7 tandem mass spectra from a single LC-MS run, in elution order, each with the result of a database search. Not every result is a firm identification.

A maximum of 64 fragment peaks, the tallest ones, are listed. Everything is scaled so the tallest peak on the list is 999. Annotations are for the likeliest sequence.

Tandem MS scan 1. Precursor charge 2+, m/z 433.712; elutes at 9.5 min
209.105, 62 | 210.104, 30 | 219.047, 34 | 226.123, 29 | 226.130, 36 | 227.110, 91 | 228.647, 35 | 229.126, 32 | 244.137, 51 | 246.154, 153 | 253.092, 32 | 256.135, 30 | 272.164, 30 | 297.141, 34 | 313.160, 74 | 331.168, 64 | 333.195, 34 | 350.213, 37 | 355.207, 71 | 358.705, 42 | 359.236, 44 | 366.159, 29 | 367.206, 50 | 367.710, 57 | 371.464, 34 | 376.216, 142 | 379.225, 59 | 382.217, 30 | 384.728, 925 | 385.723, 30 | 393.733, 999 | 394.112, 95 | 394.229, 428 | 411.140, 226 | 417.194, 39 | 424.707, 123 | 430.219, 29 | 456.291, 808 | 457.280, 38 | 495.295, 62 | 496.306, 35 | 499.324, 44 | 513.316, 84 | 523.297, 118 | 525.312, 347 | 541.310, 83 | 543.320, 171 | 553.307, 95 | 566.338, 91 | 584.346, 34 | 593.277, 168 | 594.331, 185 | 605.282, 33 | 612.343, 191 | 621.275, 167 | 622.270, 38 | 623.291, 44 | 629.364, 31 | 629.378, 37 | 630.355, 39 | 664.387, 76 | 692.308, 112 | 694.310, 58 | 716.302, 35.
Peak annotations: y2 +AR = 246.154 | y3 +L = 359.236 | y4 +P = 456.291 | y4²⁺ = 228.647 | y5 +S[+79.9663] = 623.291 | b2 +SR = 244.137 | b3 +S[+79.9663] = 411.140 | b5 +PL = 621.275 | b6 +A = 692.308 | y2-NH3 = 229.126 | y5-H3PO4 = 525.312 | y5-H2O = 605.282 | b2-H2O = 226.130 | b2-NH3 = 227.110 | b3-H3PO4 = 313.160 | b3-NH3 = 394.112 | b5-H3PO4 = 523.297 | b6-H3PO4 = 594.331 | a5 = 593.277 | precursor-H3PO4²⁺ = 384.728 | precursor-H2O²⁺ = 424.707
First choice: SRS[+79.9663]PLAR
Assignment confidence: 0.98
Monoisotopic mass: 865.4171 Da
Matched intensity: 51%
Taxon: Homo sapiens
Order not shown by the fragments: S1-R2

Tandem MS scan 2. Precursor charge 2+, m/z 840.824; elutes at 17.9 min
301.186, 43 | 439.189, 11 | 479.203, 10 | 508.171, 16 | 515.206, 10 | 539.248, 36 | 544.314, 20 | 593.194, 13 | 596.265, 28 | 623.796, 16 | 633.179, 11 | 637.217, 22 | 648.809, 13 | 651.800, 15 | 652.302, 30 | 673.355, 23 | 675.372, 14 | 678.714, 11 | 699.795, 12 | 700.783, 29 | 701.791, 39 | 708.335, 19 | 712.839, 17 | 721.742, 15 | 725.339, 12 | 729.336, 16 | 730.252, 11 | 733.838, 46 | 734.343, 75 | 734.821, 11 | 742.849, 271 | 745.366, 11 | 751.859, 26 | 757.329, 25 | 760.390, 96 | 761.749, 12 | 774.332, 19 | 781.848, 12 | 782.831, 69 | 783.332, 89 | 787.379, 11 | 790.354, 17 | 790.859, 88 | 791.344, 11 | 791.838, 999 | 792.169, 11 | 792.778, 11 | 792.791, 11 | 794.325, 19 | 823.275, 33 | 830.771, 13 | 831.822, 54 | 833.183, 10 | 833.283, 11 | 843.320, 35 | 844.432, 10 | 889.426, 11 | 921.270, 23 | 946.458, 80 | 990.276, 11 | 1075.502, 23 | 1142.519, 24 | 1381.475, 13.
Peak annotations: y3 +PGK = 301.186 | y5 +SR = 544.314 | y6 +E = 673.355 | y7 +S = 760.390 | y8 +E = 889.426 | y9 +G = 946.458 | y10 +E = 1075.502 | y13²⁺ +GS[+79.9663]T = 700.783 | y14²⁺ +L = 757.329 | b8 = 921.270 | y13-H3PO4²⁺ = 651.800 | y14-H3PO4²⁺ = 708.335 | b5-H3PO4 = 508.171 | b6-H3PO4 = 637.217 | b8-H3PO4 = 823.275 | b9-H2O = 990.276 | b13-H2O²⁺ = 730.252 | precursor-H3PO4²⁺ = 791.838 | precursor-H2O²⁺ = 831.822
First choice: S[+79.9663]LGS[+79.9663]TEGESESRPGK
Assignment confidence: 0.65
Alternatives: S[+79.9663]LGST[+79.9663]EGESESRPGK, probability 0.35
The site of the modification is ambiguous.
Taxon: Homo sapiens

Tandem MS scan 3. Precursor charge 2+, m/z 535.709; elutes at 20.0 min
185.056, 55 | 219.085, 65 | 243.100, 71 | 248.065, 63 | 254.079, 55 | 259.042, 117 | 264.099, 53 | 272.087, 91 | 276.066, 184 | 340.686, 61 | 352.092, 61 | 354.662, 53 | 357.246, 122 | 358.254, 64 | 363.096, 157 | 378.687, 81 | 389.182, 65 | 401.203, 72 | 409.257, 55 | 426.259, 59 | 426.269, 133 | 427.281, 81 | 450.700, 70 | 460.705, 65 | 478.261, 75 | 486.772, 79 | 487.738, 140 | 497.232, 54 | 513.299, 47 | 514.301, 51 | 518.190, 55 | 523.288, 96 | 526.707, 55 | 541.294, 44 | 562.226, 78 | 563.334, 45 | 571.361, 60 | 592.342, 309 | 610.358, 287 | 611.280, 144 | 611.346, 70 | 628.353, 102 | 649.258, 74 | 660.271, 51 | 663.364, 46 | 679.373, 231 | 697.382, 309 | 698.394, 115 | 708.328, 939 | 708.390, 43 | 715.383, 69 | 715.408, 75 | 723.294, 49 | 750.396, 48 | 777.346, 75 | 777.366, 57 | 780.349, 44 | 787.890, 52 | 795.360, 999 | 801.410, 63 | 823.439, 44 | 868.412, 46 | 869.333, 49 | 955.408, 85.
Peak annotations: y3 +PLK = 357.246 | y5 +SS[+79.9663] = 611.280 | y6 +P = 708.328 | y7 +S = 795.360 | y8 +C[+57.0215] = 955.408 | b2 +DC[+57.0215] = 276.066 | b3 +S = 363.096 | y4-H3PO4 = 426.269 | y5-H3PO4 = 513.299 | y6-H3PO4 = 610.358 | y7-H3PO4 = 697.382 | y7-H2O = 777.346 | y7-H2O²⁺ = 389.182 | precursor-H2O²⁺ = 526.707 | int PSS[+79.9663] = 352.092 | int PSS[+79.9663]PL = 562.226
First choice: DC[+57.0215]SPSS[+79.9663]PLK
Assignment confidence: 0.95
Monoisotopic mass: 1069.4151 Da
Matched intensity: 51%
Taxon: Homo sapiens
Order not shown by the fragments: S5-S6, P7-K9

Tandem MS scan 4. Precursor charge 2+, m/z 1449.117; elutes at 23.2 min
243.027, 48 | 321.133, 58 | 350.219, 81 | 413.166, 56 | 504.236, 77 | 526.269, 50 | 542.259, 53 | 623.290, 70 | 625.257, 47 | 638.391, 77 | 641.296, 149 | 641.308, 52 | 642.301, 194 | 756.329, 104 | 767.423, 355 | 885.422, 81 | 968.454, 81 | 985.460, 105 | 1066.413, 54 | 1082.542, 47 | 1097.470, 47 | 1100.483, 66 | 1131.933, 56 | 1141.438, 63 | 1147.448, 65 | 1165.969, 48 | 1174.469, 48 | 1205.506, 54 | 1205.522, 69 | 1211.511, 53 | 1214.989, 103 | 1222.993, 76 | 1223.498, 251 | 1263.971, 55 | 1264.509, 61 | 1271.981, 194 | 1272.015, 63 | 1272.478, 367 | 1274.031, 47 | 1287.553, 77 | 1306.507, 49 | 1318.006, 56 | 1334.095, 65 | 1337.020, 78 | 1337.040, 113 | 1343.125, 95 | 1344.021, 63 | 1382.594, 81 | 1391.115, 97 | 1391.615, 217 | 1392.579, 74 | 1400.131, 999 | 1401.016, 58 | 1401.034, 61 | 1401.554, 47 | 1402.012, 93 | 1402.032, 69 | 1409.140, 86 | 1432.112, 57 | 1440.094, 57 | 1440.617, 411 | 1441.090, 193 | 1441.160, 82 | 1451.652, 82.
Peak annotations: y4 = 504.236 | y5 +H = 641.296 | y6 +D = 756.329 | y8 +TK = 985.460 | y9 +D = 1100.483 | y21²⁺ = 1271.981 | y23²⁺ +LK = 1392.579 | b6 = 638.391 | b7 +E = 767.423 | b23²⁺ = 1382.594 | y5-H2O = 623.290 | y8-NH3 = 968.454 | y10-H2O = 1211.511 | y20-H3PO4²⁺ = 1174.469 | y21-H3PO4²⁺ = 1222.993 | b21-H3PO4²⁺ = 1205.522 | precursor-H3PO4²⁺ = 1400.131 | precursor-H2O²⁺ = 1440.094 | precursor-NH3²⁺ = 1440.617 | int PGEE = 413.166 | y21²⁺ M+1 = 1272.478
First choice: LLKPGEEPS[+79.9663]EYTDEEDTKDHNKQD
Assignment confidence: 0.60
Alternatives: LLKPGEEPSEYT[+79.9663]DEEDTKDHNKQD, probability 0.40
The site of the modification is ambiguous.
Taxon: Homo sapiens

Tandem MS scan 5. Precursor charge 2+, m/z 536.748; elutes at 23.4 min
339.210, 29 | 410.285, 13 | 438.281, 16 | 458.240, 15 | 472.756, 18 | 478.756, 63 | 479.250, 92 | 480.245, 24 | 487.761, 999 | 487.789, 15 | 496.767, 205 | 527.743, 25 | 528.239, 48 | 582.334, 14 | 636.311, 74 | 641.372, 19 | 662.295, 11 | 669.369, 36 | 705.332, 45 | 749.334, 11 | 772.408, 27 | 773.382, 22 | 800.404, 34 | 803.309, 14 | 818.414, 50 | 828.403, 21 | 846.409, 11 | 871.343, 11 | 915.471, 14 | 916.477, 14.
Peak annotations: y6 = 636.311 | y7 +S[+79.9663] = 803.309 | y7-H3PO4 = 705.332 | y8-H3PO4 = 818.414 | b3-H3PO4 = 339.210 | b4-H3PO4 = 438.281 | b6-H3PO4 = 582.334 | b6-H2O = 662.295 | b7-H3PO4 = 669.369 | b7-H2O = 749.334 | b8-H3PO4 = 800.404 | precursor-H3PO4²⁺ = 487.761 | precursor-H2O²⁺ = 527.743 | precursor-NH3²⁺ = 528.239
First choice: RLS[+79.9663]VGSSMR
Assignment confidence: 0.98
Monoisotopic mass: 1071.4896 Da
Matched intensity: 71%
Taxon: Homo sapiens
Order not shown by the fragments: R1-L2, V4-R9

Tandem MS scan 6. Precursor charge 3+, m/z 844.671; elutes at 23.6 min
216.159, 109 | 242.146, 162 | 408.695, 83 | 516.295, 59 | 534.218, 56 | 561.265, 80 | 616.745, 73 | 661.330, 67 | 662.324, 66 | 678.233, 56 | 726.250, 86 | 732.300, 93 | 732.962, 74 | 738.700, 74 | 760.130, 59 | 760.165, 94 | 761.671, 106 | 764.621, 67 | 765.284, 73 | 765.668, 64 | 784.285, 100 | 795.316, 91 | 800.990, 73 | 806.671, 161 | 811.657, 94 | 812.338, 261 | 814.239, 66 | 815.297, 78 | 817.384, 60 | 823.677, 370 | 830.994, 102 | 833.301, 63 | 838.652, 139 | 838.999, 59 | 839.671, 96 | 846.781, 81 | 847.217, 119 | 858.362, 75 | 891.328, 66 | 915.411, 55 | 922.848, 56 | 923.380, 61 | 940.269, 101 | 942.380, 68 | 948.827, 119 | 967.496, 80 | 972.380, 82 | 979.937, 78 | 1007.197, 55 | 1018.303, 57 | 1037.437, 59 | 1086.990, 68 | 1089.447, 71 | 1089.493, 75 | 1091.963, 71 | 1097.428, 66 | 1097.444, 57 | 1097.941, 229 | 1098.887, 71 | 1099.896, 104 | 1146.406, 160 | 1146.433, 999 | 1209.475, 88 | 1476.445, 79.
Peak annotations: y4 = 534.218 | y8 = 1018.303 | y11²⁺ +LHS = 678.233 | y13²⁺ +HH = 815.297 | y15²⁺ +NT = 922.848 | y16²⁺ +V = 972.380 | y20²⁺ = 1209.475 | b16²⁺ = 942.380 | y7-H3PO4 = 833.301 | y16-H3PO4²⁺ = 923.380 | y17-H3PO4²⁺ = 979.937 | y18-H3PO4²⁺ = 1037.437 | y19-H3PO4²⁺ = 1086.990 | precursor-NH3³⁺ = 838.999
First choice: NM[+15.9949]VDLVNTHHLHSSS[+79.9663]DDEDDR
Assignment confidence: 0.45
Alternatives: NM[+15.9949]VDLVNTHHLHSS[+79.9663]SDDEDDR, probability 0.35; NM[+15.9949]VDLVNTHHLHS[+79.9663]SSDDEDDR, probability 0.10
The site of the modification is ambiguous.
Taxon: Homo sapiens

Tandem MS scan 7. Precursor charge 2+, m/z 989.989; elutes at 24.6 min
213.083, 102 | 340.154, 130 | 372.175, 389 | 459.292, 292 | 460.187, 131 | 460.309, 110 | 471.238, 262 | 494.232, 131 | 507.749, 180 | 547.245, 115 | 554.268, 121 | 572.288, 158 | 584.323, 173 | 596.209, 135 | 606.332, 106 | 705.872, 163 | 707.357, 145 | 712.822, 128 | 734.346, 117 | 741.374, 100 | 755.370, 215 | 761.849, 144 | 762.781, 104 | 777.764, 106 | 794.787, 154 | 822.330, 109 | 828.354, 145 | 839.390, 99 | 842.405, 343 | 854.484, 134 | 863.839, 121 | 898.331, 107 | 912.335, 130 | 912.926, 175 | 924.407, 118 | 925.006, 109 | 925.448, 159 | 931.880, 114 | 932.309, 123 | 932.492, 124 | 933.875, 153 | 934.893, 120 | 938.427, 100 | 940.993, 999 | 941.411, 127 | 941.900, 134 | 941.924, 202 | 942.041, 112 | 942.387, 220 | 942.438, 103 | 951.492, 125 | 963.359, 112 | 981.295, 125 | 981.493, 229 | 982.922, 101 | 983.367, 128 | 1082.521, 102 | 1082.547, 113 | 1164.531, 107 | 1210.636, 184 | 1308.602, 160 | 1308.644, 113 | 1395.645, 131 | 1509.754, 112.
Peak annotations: y4 = 459.292 | y10 = 1082.521 | y12 +PE = 1308.602 | y13 +S = 1395.645 | b3 +IEE = 372.175 | b4 +V = 471.238 | b5 +L = 584.323 | y12-H3PO4 = 1210.636 | y14-H3PO4²⁺ = 705.872 | precursor-H3PO4²⁺ = 940.993 | precursor-NH3²⁺ = 981.493
First choice: IEEVLSPEGSPSKS[+79.9663]PSKK
Assignment confidence: 0.60
Alternatives: IEEVLSPEGSPS[+79.9663]KSPSKK, probability 0.15; IEEVLSPEGS[+79.9663]PSKSPSKK, probability 0.15
The site of the modification is ambiguous.
Taxon: Homo sapiens

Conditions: Sample origin: Homo sapiens. Peptides were produced with trypsin as the protease. Acquisition instrument: autoflex.